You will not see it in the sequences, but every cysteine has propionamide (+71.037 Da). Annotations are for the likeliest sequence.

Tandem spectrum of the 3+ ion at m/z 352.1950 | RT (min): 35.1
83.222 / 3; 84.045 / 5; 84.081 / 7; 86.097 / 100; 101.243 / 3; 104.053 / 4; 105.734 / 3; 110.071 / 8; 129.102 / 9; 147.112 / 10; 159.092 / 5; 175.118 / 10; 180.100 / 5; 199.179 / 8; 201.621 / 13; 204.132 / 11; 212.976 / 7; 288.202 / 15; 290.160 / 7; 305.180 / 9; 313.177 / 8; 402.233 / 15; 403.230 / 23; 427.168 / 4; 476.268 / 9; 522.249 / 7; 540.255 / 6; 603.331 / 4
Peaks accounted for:
m/z 147.112: y1
m/z 204.132: y2
m/z 305.180: y3
m/z 402.233: y4
m/z 201.621: y4++
m/z 427.168: b4
m/z 540.255: b5
m/z 129.102: y1-H2O
m/z 522.249: b5-H2O
m/z 84.081: imm(K-NH3)
m/z 86.097: imm(L/I)
m/z 104.053: imm(M)
m/z 110.071: imm(H)
Putative peptide: MAHSLIPTGK [firm, 99%]
Chemical formula: C46H79N13O13S
Mass error: -0.9 ppm
Backbone bonds with an ion: 6 of 9
Organism: Bos taurus
Precursor neutral mass: 1053.563 Da

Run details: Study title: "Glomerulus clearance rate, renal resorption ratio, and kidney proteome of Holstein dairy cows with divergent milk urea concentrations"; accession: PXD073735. Sample from Bos taurus. Sample conditions: strain: German Holstein; material: kidney cortex and medulla; medium: total mixed ration, 15% crude protein. Enzyme: trypsin. Data were collected on Q Exactive HF.